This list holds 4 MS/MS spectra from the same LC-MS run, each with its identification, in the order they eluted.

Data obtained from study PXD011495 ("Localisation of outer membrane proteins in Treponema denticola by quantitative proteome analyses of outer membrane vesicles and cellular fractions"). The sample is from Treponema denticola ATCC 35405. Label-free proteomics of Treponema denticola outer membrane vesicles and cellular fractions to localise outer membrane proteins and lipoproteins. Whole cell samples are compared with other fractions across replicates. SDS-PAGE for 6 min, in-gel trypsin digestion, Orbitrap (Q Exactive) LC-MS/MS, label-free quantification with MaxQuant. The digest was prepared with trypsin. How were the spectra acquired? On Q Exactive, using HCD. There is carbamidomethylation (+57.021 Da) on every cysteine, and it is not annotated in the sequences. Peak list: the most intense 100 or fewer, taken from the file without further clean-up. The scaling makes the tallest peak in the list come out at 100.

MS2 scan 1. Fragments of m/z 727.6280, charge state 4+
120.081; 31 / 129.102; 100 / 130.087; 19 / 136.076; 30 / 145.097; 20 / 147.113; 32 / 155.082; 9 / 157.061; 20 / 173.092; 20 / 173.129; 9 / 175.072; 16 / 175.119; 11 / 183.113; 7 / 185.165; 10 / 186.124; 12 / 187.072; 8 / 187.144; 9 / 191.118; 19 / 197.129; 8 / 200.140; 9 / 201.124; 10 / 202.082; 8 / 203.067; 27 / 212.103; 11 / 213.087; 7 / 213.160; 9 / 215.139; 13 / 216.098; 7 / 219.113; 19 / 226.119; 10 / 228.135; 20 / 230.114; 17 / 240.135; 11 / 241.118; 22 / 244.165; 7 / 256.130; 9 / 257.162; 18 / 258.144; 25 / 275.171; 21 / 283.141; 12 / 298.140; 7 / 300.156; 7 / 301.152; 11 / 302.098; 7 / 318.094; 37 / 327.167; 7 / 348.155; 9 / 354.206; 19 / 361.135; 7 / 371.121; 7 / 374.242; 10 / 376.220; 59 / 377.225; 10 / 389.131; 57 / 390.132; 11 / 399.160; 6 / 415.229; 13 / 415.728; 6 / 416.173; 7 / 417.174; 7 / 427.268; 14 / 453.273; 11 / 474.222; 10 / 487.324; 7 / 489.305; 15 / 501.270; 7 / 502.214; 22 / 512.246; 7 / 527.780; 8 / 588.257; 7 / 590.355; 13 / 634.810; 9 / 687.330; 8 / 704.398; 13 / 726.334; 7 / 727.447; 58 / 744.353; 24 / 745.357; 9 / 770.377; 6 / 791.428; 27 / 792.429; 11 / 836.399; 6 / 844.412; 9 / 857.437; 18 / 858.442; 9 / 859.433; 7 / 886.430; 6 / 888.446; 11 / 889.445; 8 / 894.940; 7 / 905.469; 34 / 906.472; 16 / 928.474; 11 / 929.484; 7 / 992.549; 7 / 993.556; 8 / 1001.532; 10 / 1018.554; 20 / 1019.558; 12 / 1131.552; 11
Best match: SDDAIKNLATATADGKDTVLNSNTITQK with an M+2 precursor (confidence 99%)
Formula: C120H205N35O48 | Calculated monoisotopic mass: 2904.4676 Da | Organism: Treponema denticola | Stretches of unproven order: S1-D2, K6-N7, T10-D17
Peaks accounted for: 147.113 y1, 275.171 y2, 376.220 y3, 489.305 y4, 590.355 y5, 704.398 y6, 791.428 y7, 905.469 y8, 1018.554 y9, 203.067 b2, 318.094 b3, 389.131 b4, 502.214 b5, 744.353 b7, 857.437 b8, 928.474 b9, 844.412 b17(2+), 894.940 b18(2+), 129.102 y1-H2O, 130.087 y1-NH3, 257.162 y2-H2O, 258.144 y2-NH3, 888.446 y8-NH3, 1001.532 y9-NH3, 501.270 y9-NH3(2+), 371.121 b4-H2O, 886.430 b18-NH3(2+), 175.072 a2, 361.135 a4, 474.222 a5, 145.097 int. AT-CO, 155.082 int. AT-H2O, 173.092 int. AT, 173.129 int. TV-CO, 183.113 int. TV-H2O, 185.165 int. VL-CO, 186.124 int. GK, 187.072 int. DA, 187.144 int. TI-CO, 197.129 int. TI-H2O, 200.140 int. NL-CO, 201.124 int. TV, 202.082 int. NS, 212.103 int. TQ-H2O, 213.160 int. VL, 215.139 int. TI, 216.098 int. NT, 228.135 int. NL, 230.114 int. TQ, 300.156 int. DAI, 301.152 int. DGK, 302.098 int. DDA, 417.174 int. NSNT, 427.268 int. AIKN, 377.225 y3 isotope, 390.132 b4 isotope, 745.357 b7 isotope, 792.429 y7 isotope, 858.442 b8 isotope, 889.445 y8-NH3 isotope, 906.472 y8 isotope, 929.484 b9 isotope, 1019.558 y9 isotope

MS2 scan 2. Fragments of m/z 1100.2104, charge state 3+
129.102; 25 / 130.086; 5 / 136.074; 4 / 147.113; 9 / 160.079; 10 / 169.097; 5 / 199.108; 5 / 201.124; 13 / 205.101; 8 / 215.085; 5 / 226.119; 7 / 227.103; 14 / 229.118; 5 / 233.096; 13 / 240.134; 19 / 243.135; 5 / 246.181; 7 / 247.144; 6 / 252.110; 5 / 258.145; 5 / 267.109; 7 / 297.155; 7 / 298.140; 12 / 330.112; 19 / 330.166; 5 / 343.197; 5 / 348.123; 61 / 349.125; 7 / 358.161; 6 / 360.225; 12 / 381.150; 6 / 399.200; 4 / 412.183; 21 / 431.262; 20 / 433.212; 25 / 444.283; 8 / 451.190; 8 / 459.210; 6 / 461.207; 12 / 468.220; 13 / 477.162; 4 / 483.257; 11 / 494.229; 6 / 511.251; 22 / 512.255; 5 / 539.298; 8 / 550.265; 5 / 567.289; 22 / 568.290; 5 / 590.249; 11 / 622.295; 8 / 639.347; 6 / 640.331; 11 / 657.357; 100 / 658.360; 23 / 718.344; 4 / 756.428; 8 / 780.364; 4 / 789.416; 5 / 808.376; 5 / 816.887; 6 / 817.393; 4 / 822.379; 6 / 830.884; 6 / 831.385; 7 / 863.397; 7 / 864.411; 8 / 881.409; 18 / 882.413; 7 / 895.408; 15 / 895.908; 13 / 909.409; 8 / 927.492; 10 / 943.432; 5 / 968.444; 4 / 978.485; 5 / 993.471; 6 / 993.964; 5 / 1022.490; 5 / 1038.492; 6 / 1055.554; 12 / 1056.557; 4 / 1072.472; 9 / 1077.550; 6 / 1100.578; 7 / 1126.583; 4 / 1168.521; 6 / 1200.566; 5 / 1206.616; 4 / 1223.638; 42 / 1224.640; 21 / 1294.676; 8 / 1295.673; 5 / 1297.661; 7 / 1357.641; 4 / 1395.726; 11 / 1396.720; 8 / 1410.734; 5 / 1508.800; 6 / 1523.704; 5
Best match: MTDIEKYSAELQNHEITAPAGAGNVPEANVK with an M+1 precursor (confidence 99%)
Formula: C141H225N39O50S | Calculated monoisotopic mass: 3296.5983 Da | Organism: Treponema denticola | Stretches of unproven order: M1-T2, A9-E10, L11-N13, G21-A22, G23-N24, P26-E27
Peaks accounted for: 147.113 y1, 246.181 y2, 360.225 y3, 431.262 y4, 657.357 y6, 756.428 y7, 927.492 y9, 1055.554 y11, 1126.583 y12, 1223.638 y13, 1294.676 y14, 1395.726 y15, 1508.800 y16, 233.096 b2, 348.123 b3, 461.207 b4, 590.249 b5, 718.344 b6, 881.409 b7, 968.444 b8, 1168.521 b10, 1523.704 b13, 830.884 b14(2+), 895.408 b15(2+), 129.102 y1-H2O, 130.086 y1-NH3, 343.197 y3-NH3, 639.347 y6-H2O, 640.331 y6-NH3, 1206.616 y13-NH3, 215.085 b2-H2O, 330.112 b3-H2O, 863.397 b7-H2O, 822.379 b14-NH3(2+), 943.432 b16-NH3(2+), 993.471 b17-H2O(2+), 205.101 a2, 433.212 a4, 169.097 int. AP, 199.108 int. PE-CO, 201.124 int. DI-CO, 226.119 int. PAG, 227.103 int. PE, 229.118 int. DI, 240.134 int. APA, 243.135 int. IE, 252.110 int. NH, 258.145 int. EK, 267.109 int. HE, 297.155 int. APAG, 298.140 int. PEA, 330.166 int. TDI, 358.161 int. DIE, 381.150 int. NHE, 412.183 int. PEAN, 459.210 int. TDIE, 468.220 int. PAGAGN, 511.251 int. PEANV, 136.074 imm. Y, 349.125 b3 isotope, 512.255 int. PEANV isotope, 658.360 y6 isotope, 831.385 b14(2+) isotope, 882.413 b7 isotope, 895.908 b15(2+) isotope, 993.964 b17-H2O(2+) isotope, 1056.557 y11 isotope, 1224.640 y13 isotope, 1295.673 y14 isotope, 1396.720 y15 isotope

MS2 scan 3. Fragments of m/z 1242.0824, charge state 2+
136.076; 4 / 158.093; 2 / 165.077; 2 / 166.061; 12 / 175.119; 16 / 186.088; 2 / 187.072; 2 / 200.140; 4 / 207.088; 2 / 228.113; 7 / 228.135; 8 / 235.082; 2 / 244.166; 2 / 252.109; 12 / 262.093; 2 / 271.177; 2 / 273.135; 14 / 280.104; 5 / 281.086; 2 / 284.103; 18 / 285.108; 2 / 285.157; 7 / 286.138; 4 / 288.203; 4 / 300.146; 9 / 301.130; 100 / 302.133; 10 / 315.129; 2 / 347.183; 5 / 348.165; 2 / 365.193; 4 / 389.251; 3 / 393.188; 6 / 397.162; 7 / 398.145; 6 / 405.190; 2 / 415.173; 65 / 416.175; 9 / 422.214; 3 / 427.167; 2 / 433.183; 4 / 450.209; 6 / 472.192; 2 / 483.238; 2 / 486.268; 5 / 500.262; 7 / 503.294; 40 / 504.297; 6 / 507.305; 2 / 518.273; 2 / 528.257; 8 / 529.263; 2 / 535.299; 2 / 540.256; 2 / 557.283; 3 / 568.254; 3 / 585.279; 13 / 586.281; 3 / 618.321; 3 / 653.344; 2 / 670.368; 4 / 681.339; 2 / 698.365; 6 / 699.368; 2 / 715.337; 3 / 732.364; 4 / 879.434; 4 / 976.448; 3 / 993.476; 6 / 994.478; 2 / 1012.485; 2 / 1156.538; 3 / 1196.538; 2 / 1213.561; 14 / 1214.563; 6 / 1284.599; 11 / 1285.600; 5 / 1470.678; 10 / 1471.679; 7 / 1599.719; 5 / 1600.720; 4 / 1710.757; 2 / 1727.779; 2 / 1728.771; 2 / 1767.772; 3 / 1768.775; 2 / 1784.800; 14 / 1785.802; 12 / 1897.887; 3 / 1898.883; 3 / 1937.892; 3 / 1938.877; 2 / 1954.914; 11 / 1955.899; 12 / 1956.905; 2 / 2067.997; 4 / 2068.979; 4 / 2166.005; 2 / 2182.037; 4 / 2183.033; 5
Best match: YHNIGIGQEWAGYNFNDNTIR with an M+1 precursor (confidence 99%)
Formula: C111H156N32O34 | Calculated monoisotopic mass: 2481.1462 Da | Organism: Treponema denticola | Stretches of unproven order: Y1-H2
Peaks accounted for: 175.119 y1, 288.203 y2, 389.251 y3, 503.294 y4, 618.321 y5, 732.364 y6, 879.434 y7, 993.476 y8, 1156.538 y9, 1213.561 y10, 1284.599 y11, 1470.678 y12, 1599.719 y13, 1727.779 y14, 1784.800 y15, 1897.887 y16, 1954.914 y17, 2067.997 y18, 2182.037 y19, 301.130 b2, 415.173 b3, 528.257 b4, 585.279 b5, 698.365 b6, 1012.485 b9, 158.093 y1-NH3, 271.177 y2-NH3, 486.268 y4-NH3, 715.337 y6-NH3, 976.448 y8-NH3, 1196.538 y10-NH3, 1710.757 y14-NH3, 1767.772 y15-NH3, 1937.892 y17-NH3, 397.162 b3-H2O, 398.145 b3-NH3, 568.254 b5-NH3, 681.339 b6-NH3, 273.135 a2, 500.262 a4, 557.283 a5, 670.368 a6, 186.088 int. GQ, 200.140 int. NI-CO, 228.135 int. NI, 252.109 int. HN, 285.157 int. NIG, 315.129 int. GQE, 365.193 int. HNI, 422.214 int. HNIG, 136.076 imm. Y, 302.133 b2 isotope, 416.175 b3 isotope, 504.297 y4 isotope, 529.263 b4 isotope, 586.281 b5 isotope, 699.368 b6 isotope, 994.478 y8 isotope, 1214.563 y10 isotope, 1285.600 y11 isotope, 1471.679 y12 isotope, 1600.720 y13 isotope, 1728.771 y14 isotope, 1768.775 y15-NH3 isotope, 1785.802 y15 isotope, 1898.883 y16 isotope, 2183.033 y19 isotope

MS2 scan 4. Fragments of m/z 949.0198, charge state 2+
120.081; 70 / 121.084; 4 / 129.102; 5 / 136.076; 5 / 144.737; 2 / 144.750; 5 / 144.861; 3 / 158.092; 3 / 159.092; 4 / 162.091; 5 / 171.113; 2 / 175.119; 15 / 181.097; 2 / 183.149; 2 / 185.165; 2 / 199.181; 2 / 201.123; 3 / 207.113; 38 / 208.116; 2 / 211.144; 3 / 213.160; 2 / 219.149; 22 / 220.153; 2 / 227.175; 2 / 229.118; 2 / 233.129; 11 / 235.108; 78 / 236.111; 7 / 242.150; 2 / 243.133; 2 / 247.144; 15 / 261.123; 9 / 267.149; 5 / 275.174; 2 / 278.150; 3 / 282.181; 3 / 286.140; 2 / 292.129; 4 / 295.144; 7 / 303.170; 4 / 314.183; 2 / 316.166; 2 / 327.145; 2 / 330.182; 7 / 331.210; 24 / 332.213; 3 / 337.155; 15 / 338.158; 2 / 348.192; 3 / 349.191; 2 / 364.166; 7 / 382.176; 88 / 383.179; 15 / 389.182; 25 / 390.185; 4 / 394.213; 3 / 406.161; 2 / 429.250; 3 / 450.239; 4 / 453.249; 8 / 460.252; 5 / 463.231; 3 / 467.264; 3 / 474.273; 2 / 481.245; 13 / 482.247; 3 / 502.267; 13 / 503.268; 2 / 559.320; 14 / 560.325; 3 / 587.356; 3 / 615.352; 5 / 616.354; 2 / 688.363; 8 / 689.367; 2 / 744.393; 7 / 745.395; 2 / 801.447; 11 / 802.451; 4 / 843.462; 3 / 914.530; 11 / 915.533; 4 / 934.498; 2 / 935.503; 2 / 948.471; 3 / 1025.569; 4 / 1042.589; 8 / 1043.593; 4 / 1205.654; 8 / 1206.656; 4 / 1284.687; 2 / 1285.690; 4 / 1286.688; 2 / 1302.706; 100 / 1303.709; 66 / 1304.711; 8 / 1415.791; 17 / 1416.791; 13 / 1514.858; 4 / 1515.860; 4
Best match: SFFVLPYQLLEVEGVR with an M+1 precursor (confidence 99%)
Formula: C91H138N20O24 | Calculated monoisotopic mass: 1895.0193 Da | Organism: Treponema denticola | Stretches of unproven order: S1-F2, G14-V15
Peaks accounted for: 175.119 y1, 331.210 y3, 460.252 y4, 559.320 y5, 688.363 y6, 801.447 y7, 914.530 y8, 1042.589 y9, 1205.654 y10, 1302.706 y11, 1415.791 y12, 1514.858 y13, 235.108 b2, 382.176 b3, 481.245 b4, 158.092 y1-NH3, 314.183 y3-NH3, 1025.569 y9-NH3, 1284.687 y11-H2O, 1285.690 y11-NH3, 364.166 b3-H2O, 463.231 b4-H2O, 207.113 a2, 453.249 a4, 183.149 int. LP-CO, 185.165 int. VL-CO, 199.181 int. LL-CO, 201.123 int. EV-CO, 211.144 int. LP, 213.160 int. VL, 219.149 int. FV-CO, 227.175 int. LL, 229.118 int. EV, 233.129 int. PY-CO, 242.150 int. QL, 243.133 int. LE, 247.144 int. FV, 261.123 int. PY, 267.149 int. FF-CO, 286.140 int. VEG, 292.129 int. YQ, 295.144 int. FF, 389.182 int. PYQ, 394.213 int. FFV, 502.267 int. LPYQ, 615.352 int. PYQLL, 744.393 int. PYQLLE, 120.081 imm. F, 136.076 imm. Y, 121.084 imm. F isotope, 208.116 a2 isotope, 220.153 int. FV-CO isotope, 236.111 b2 isotope, 332.213 y3 isotope, 383.179 b3 isotope, 390.185 int. PYQ isotope, 482.247 b4 isotope, 503.268 int. LPYQ isotope, 560.325 y5 isotope, 616.354 int. PYQLL isotope, 689.367 y6 isotope, 745.395 int. PYQLLE isotope, 802.451 y7 isotope, 915.533 y8 isotope, 1043.593 y9 isotope, 1206.656 y10 isotope, 1286.688 y11-NH3 isotope, 1303.709 y11 isotope, 1304.711 y11 2nd isotope, 1416.791 y12 isotope, 1515.860 y13 isotope